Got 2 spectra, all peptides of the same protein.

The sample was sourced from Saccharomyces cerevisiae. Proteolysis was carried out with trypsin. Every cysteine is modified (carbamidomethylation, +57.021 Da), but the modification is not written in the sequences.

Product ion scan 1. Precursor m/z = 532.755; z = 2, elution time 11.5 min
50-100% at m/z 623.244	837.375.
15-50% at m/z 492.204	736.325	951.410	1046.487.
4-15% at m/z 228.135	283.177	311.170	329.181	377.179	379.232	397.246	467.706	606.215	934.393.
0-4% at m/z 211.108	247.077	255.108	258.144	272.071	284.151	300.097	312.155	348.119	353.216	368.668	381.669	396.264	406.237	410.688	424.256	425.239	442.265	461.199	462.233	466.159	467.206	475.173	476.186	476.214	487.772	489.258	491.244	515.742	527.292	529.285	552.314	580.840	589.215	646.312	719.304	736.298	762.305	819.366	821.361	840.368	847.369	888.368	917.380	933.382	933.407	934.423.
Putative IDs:
* LNTIMDSDR, 99%
Ion assignments:
* 211.108 = b2-NH3
* 228.135 = b2
* 247.077 = int(MD)
* 311.170 = b3-H2O
* 312.155 = b3-NH3
* 329.181 = b3
* 368.668 = y6++
* 377.179 = y3
* 424.256 = b4-H2O
* 425.239 = b4-NH3
* 442.265 = b4
* 467.206 = y8-H2O++
* 475.173 = y4-NH3
* 476.214 = y8++
* 492.204 = y4
* 606.215 = y5-NH3
* 623.244 = y5
* 719.304 = y6-NH3
* 736.325 = y6
* 819.366 = y7-H2O
* 837.375 = y7
* 933.407 = y8-H2O
* 934.393 = y8-NH3
* 951.410 = y8

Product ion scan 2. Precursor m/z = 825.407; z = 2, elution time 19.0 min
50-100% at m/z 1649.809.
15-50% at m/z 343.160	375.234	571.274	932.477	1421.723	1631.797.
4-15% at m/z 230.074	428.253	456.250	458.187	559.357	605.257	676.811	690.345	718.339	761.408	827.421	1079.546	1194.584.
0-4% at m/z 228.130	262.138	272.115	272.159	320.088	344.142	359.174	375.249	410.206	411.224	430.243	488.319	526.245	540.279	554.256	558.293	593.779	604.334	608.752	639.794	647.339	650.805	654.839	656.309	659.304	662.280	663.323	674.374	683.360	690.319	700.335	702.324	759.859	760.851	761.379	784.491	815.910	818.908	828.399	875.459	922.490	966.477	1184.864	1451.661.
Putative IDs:
* LNDLDFGNSDAISLR, 99%
Ion assignments:
* 228.130 = b2
* 272.159 = int(AIS)
* 343.160 = b3
* 344.142 = int(DLD)
* 375.234 = y3
* 428.253 = a4
* 456.250 = b4
* 458.187 = int(NDLD)
* 488.319 = y4
* 540.279 = y10++
* 554.256 = b5-NH3
* 559.357 = y5
* 571.274 = b5
* 674.374 = y6
* 690.345 = a6
* 700.335 = b6-H2O
* 718.339 = b6
* 759.859 = y14-H2O++
* 761.408 = y7
* 875.459 = y8
* 932.477 = y9
* 1079.546 = y10
* 1194.584 = y11
* 1649.809 = precursor

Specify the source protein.
Metal resistance protein YCF1 (YCF1, P39109).